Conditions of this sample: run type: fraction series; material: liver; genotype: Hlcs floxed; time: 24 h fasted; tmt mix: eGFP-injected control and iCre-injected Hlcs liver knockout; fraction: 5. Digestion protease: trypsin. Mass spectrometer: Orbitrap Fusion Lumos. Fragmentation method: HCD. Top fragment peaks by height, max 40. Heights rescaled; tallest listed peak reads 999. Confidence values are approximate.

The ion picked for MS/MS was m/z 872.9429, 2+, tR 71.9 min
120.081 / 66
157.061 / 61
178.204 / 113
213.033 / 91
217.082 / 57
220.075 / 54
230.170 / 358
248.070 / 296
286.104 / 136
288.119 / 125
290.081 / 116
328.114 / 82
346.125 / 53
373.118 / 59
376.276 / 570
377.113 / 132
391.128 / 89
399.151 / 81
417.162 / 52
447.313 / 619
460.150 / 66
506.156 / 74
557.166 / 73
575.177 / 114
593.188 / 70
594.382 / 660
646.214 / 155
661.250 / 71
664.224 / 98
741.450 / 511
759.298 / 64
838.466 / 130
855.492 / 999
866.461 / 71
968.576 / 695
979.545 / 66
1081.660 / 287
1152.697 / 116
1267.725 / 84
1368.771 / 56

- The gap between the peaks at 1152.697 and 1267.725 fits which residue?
  Between the peaks lies a gap of 115.028, matching aspartate (D), for which the residue mass is 115.027.

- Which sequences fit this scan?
  SC[Carbamidomethyl]ETDALINFFAK[TMT6plex], probability 99%

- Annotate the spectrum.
    120.081 immonium F
  217.082 internal TD
  220.075 a2
  230.170 tag ion
  248.070 b2
  288.119 internal TDA
  290.081 internal C[Carbamidomethyl]E
  328.114 internal ETD-H2O
  346.125 internal ETD
  373.118 internal C[Carbamidomethyl]ET-H2O
  376.276 y1
  377.113 b3
  391.128 internal C[Carbamidomethyl]ET
  417.162 internal ETDA
  447.313 y2
  460.150 b4-H2O
  506.156 internal C[Carbamidomethyl]ETD
  575.177 b5-H2O
  593.188 b5
  594.382 y3
  646.214 b6-H2O
  664.224 b6
  741.450 y4
  759.298 b7-H2O
  838.466 y5-NH3
  855.492 y5
  968.576 y6
  1081.660 y7
  1152.697 y8
  1267.725 y9
  1368.771 y10

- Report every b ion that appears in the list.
  b2, b3, b5 and b6.